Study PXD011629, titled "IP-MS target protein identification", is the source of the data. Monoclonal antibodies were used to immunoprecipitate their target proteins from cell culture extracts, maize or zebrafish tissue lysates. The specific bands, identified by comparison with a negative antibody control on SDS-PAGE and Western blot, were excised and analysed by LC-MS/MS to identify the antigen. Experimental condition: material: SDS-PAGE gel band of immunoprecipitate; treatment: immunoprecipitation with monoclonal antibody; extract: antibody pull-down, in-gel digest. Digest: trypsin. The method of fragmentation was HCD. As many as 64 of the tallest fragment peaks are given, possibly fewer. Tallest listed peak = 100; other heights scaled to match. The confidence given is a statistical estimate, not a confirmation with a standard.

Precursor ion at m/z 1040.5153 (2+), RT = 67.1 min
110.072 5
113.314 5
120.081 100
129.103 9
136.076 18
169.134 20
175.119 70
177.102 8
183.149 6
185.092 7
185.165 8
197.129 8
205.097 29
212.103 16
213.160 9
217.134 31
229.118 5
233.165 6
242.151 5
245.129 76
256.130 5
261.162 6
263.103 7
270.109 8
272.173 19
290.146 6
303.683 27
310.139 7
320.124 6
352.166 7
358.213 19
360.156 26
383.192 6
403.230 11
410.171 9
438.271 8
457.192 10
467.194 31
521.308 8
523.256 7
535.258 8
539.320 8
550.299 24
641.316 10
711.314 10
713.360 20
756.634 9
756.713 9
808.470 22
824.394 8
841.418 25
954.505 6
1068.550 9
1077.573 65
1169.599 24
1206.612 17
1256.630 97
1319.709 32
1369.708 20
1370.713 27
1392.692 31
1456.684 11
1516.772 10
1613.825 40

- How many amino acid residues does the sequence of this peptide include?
  Its length is 17 residues.

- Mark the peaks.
  175.119 → y1
290.146 → y2
403.230 → y3
550.299 → y4
713.360 → y5
841.418 → y6
954.505 → y7
1068.550 → y8
1169.599 → y9
1256.630 → y10
1369.708 → y11
1516.772 → y12
1613.825 → y13
205.097 → b2
352.166 → b3
467.194 → b4
711.314 → b6
824.394 → b7
177.102 → a2
217.134 → internal PF-CO
229.118 → internal LD
233.165 → internal FI-CO
242.151 → internal IQ
245.129 → internal PF
261.162 → internal FI
263.103 → internal FD
320.124 → internal GFD
358.213 → internal PFI
360.156 → internal FDP
120.081 → imm(F)
136.076 → imm(Y)
1370.713 → y11 13C

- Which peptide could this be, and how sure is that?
  FGFDPFISTNIQYFLDR, probability 0.99

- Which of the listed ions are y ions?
  y1, y2, y3, y4, y5, y6, y7, y8, y9, y10, y11, y12 and y13.

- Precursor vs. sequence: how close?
  Error +2.8 ppm vs. calculated m/z 1040.5124.